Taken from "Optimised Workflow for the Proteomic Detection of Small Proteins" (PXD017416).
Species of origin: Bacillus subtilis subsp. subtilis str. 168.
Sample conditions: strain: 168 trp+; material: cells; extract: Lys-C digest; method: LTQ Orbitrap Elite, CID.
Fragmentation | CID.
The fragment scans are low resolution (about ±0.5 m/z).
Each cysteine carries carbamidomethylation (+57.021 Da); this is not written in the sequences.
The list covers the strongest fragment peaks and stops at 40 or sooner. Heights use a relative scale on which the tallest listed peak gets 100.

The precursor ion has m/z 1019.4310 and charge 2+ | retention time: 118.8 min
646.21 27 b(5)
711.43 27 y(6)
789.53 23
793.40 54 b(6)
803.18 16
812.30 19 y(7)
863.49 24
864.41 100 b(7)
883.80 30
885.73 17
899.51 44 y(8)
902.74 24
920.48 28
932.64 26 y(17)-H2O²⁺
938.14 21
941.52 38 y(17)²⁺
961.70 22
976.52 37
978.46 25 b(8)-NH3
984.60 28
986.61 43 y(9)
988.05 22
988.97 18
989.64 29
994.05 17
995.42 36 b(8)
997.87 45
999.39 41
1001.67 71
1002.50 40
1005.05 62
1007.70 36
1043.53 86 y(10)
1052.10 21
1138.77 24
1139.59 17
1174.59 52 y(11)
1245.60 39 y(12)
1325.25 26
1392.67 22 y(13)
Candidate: [Carbamyl]-LNMDEFAMGSSTENSAYK (very likely, 85%)
PTMs: carbamylation on the N-terminus; Formula: C84H128N22O33S2; Mass error: +0.9 ppm; Explained intensity: 46%; Backbone bonds with an ion: 9 of 17; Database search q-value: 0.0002; Protein's organism: Bacillus subtilis; Precursor neutral mass: 2036.847 Da; Stretches of unproven order: N2-E5, E13-K18